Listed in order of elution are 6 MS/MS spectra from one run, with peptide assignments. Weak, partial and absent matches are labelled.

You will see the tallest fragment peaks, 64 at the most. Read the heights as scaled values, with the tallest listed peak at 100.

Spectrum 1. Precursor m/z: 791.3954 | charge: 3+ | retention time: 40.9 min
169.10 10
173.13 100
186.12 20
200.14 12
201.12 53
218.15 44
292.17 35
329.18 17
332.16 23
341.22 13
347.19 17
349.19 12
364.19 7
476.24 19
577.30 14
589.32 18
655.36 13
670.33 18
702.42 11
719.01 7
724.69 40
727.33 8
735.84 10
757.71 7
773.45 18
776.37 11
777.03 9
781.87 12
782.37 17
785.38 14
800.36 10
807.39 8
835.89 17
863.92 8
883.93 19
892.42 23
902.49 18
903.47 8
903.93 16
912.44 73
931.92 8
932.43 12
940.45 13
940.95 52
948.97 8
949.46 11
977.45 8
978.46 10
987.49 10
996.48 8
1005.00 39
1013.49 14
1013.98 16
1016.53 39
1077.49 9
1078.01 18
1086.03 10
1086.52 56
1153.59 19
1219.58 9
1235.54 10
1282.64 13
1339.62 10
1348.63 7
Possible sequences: no peptide assigned

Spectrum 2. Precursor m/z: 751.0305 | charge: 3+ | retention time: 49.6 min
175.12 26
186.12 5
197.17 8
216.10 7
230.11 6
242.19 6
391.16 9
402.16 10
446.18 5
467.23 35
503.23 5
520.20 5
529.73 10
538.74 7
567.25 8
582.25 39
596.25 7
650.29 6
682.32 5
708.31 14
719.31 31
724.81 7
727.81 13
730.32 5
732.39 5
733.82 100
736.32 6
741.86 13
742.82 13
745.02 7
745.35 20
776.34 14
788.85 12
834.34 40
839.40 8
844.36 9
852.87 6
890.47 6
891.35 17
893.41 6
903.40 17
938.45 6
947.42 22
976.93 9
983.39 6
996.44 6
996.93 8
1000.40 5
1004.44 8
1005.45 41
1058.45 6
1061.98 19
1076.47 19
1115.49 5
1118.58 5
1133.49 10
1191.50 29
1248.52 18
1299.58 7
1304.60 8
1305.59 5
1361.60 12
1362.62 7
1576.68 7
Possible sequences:
- KLGFTQSQIDEIDH[Carbamidomethyl]DYER, 0.40
- KLGFTQSQIDEID[Carbamidomethyl]HDYER, 0.10
- KLGFTQSQIDE[Carbamidomethyl]IDHDYER, 0.10
- KLGFTQSQID[Carbamidomethyl]EIDHDYER, 0.05
Same sequence; the site is what is uncertain.
Peak annotations for the first candidate:
175.12 26 y1
186.12 5 n/a
197.17 8 n/a
216.10 7 internal QS
230.11 6 internal TQ
242.19 6 b2
391.16 9 n/a
402.16 10 n/a
446.18 5 y6^2+
467.23 35 y3
503.23 5 n/a
520.20 5 n/a
529.73 10 n/a
538.74 7 n/a
567.25 8 y8^2+
582.25 39 y4
596.25 7 n/a
650.29 6 n/a
682.32 5 n/a
708.31 14 n/a
719.31 31 n/a
724.81 7 n/a
727.81 13 n/a
730.32 5 n/a
732.39 5 n/a
733.82 100 n/a
736.32 6 y11-H2O^2+
741.86 13 n/a
742.82 13 n/a
745.02 7 precursor-H2O^3+
745.35 20 precursor-NH3^3+
776.34 14 y5
788.85 12 y12^2+
834.34 40 n/a
839.40 8 n/a
844.36 9 y13-NH3^2+
852.87 6 y13^2+
890.47 6 b8
891.35 17 y6
893.41 6 n/a
903.40 17 y14^2+
938.45 6 n/a
947.42 22 n/a
976.93 9 y15^2+
983.39 6 n/a
996.44 6 y16-H2O^2+
996.93 8 y16-NH3^2+
1000.40 5 n/a
1004.44 8 y7
1005.45 41 y16^2+
1058.45 6 n/a
1061.98 19 y17^2+
1076.47 19 n/a
1115.49 5 y8-H2O
1118.58 5 b10
1133.49 10 y8
1191.50 29 n/a
1248.52 18 y9
1299.58 7 n/a
1304.60 8 n/a
1305.59 5 n/a
1361.60 12 y10
1362.62 7 n/a
1576.68 7 y12

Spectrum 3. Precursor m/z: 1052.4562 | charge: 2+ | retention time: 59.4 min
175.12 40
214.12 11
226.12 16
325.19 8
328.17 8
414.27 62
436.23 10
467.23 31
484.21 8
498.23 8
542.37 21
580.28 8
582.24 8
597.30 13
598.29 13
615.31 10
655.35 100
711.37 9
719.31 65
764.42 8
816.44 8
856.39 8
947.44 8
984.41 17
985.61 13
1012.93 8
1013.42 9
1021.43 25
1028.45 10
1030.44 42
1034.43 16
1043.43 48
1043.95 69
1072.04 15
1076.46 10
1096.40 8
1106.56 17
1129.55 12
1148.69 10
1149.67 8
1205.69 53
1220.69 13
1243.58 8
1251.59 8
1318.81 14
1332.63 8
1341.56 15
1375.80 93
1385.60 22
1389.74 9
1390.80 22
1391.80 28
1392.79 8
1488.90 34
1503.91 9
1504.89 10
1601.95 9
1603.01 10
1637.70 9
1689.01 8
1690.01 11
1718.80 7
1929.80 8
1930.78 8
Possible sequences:
- LGFTQSQIDEIDHDYER with a calcium ion in place of two protons (+37.947 Da) (unlocalised), 0.40
Peak annotations:
175.12 40 y1
214.12 11 n/a
226.12 16 n/a
325.19 8 n/a
328.17 8 n/a
414.27 62 n/a
436.23 10 n/a
467.23 31 y3
484.21 8 n/a
498.23 8 n/a
542.37 21 n/a
580.28 8 n/a
582.24 8 y4
597.30 13 n/a
598.29 13 n/a
615.31 10 n/a
655.35 100 n/a
711.37 9 n/a
719.31 65 y5
764.42 8 n/a
816.44 8 n/a
856.39 8 n/a
947.44 8 y7
984.41 17 n/a
985.61 13 n/a
1012.93 8 n/a
1013.42 9 n/a
1021.43 25 n/a
1028.45 10 b9
1030.44 42 n/a
1034.43 16 n/a
1043.43 48 precursor-H2O^2+
1043.95 69 precursor-NH3^2+
1072.04 15 n/a
1076.46 10 y8
1096.40 8 n/a
1106.56 17 n/a
1129.55 12 n/a
1148.69 10 n/a
1149.67 8 n/a
1205.69 53 n/a
1220.69 13 n/a
1243.58 8 n/a
1251.59 8 n/a
1318.81 14 n/a
1332.63 8 n/a
1341.56 15 n/a
1375.80 93 n/a
1385.60 22 b12
1389.74 9 n/a
1390.80 22 n/a
1391.80 28 n/a
1392.79 8 n/a
1488.90 34 n/a
1503.91 9 n/a
1504.89 10 n/a
1601.95 9 n/a
1603.01 10 n/a
1637.70 9 b14
1689.01 8 n/a
1690.01 11 n/a
1718.80 7 n/a
1929.80 8 b16
1930.78 8 n/a

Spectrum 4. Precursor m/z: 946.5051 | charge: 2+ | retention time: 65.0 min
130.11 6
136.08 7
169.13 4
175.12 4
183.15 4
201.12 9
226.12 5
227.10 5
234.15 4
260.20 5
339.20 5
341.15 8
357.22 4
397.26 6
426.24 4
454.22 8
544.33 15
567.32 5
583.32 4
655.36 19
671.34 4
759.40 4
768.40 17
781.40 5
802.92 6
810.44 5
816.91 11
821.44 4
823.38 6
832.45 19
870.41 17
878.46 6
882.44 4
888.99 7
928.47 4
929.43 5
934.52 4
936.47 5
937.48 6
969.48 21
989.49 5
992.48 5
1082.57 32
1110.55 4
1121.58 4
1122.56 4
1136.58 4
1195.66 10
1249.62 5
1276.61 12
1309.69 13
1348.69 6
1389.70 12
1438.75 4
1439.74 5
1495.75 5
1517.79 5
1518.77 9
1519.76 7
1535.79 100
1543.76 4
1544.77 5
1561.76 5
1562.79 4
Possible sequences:
- DLKPENILVD[Dehydrated]NDFHIK, 0.45
- DLKPENILVDND[Dehydrated]FHIK, 0.40
Same sequence; the site is what is uncertain.
Peak annotations for the first candidate:
130.11 6 n/a
136.08 7 n/a
169.13 4 n/a
175.12 4 n/a
183.15 4 n/a
201.12 9 a2
226.12 5 n/a
227.10 5 internal PE
234.15 4 n/a
260.20 5 y2
339.20 5 b3-H2O
341.15 8 internal PEN
357.22 4 b3
397.26 6 y3
426.24 4 n/a
454.22 8 n/a
544.33 15 y4
567.32 5 internal PENIL
583.32 4 b5
655.36 19 y11^2+
671.34 4 n/a
759.40 4 y13-H2O^2+
768.40 17 y13^2+
781.40 5 n/a
802.92 6 n/a
810.44 5 b7
816.91 11 b14^2+
821.44 4 n/a
823.38 6 n/a
832.45 19 y14^2+
870.41 17 y7
878.46 6 n/a
882.44 4 n/a
888.99 7 y15^2+
928.47 4 n/a
929.43 5 n/a
934.52 4 n/a
936.47 5 n/a
937.48 6 precursor-H2O^2+
969.48 21 y8
989.49 5 n/a
992.48 5 n/a
1082.57 32 y9
1110.55 4 n/a
1121.58 4 n/a
1122.56 4 n/a
1136.58 4 n/a
1195.66 10 y10
1249.62 5 n/a
1276.61 12 n/a
1309.69 13 y11
1348.69 6 b12
1389.70 12 n/a
1438.75 4 y12
1439.74 5 n/a
1495.75 5 b13
1517.79 5 y13-H2O
1518.77 9 y13-NH3
1519.76 7 n/a
1535.79 100 y13
1543.76 4 n/a
1544.77 5 n/a
1561.76 5 n/a
1562.79 4 n/a

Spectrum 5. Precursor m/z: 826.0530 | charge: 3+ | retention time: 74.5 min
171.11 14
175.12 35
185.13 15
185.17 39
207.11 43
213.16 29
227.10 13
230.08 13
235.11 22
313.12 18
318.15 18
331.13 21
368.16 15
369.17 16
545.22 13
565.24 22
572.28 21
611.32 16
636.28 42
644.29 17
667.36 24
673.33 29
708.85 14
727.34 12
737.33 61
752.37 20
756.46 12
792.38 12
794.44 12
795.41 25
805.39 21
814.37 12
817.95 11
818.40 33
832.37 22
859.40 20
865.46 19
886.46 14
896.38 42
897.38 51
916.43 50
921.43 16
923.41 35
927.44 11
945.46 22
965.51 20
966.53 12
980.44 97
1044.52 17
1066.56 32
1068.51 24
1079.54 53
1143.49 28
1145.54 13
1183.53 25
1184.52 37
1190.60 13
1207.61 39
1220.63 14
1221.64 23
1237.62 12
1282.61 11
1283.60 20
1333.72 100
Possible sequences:
- LVTSPC[Propionamide]C[Carbamidomethyl]IVTSTYGWTANM[Oxidation]ER, 0.70
Peak annotations:
171.11 14 n/a
175.12 35 y1
185.13 15 n/a
185.17 39 a2
207.11 43 n/a
213.16 29 b2
227.10 13 n/a
230.08 13 n/a
235.11 22 n/a
313.12 18 n/a
318.15 18 n/a
331.13 21 n/a
368.16 15 n/a
369.17 16 y6^2+
545.22 13 internal PC[Propionamide]C[Carbamidomethyl]I
565.24 22 y4
572.28 21 n/a
611.32 16 n/a
636.28 42 y5
644.29 17 internal PC[Propionamide]C[Carbamidomethyl]IV
667.36 24 n/a
673.33 29 y6-CH4SO
708.85 14 n/a
727.34 12 n/a
737.33 61 y6
752.37 20 n/a
756.46 12 n/a
792.38 12 n/a
794.44 12 n/a
795.41 25 n/a
805.39 21 n/a
814.37 12 b7-H2O
817.95 11 n/a
818.40 33 n/a
832.37 22 b7
859.40 20 y7-CH4SO
865.46 19 n/a
886.46 14 n/a
896.38 42 n/a
897.38 51 n/a
916.43 50 y8-CH4SO
921.43 16 n/a
923.41 35 y7
927.44 11 b8-H2O
945.46 22 b8
965.51 20 n/a
966.53 12 n/a
980.44 97 n/a
1044.52 17 b9
1066.56 32 n/a
1068.51 24 n/a
1079.54 53 n/a
1143.49 28 y9
1145.54 13 n/a
1183.53 25 n/a
1184.52 37 n/a
1190.60 13 n/a
1207.61 39 n/a
1220.63 14 n/a
1221.64 23 n/a
1237.62 12 n/a
1282.61 11 n/a
1283.60 20 n/a
1333.72 100 n/a

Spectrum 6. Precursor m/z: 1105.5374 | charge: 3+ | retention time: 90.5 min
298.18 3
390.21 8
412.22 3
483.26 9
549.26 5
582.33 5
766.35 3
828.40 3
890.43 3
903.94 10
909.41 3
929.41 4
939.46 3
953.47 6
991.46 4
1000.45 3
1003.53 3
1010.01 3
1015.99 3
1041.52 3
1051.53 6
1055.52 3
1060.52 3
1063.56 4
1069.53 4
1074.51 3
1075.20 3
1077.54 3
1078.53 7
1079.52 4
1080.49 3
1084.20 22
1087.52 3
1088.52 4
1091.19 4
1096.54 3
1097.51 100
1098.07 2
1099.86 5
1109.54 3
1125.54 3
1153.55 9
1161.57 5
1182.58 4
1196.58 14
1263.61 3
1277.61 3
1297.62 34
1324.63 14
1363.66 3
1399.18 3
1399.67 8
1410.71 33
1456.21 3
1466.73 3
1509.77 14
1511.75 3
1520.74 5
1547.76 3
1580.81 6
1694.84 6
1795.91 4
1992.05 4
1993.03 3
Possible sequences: not identified

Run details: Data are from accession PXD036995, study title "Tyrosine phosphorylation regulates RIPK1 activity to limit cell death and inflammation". Species of origin: Homo sapiens. Conditions of this sample: strain: HEK293T; material: cells; genotype: overexpression of Flag-tagged human RIPK1; treatment: anti-Flag pull-down of Flag-RIPK1; extract: anti-Flag immunoprecipitate, in-gel tryptic digest. Cleavage enzyme: trypsin. Spectra were acquired by HCD fragmentation; the instrument was Orbitrap Fusion.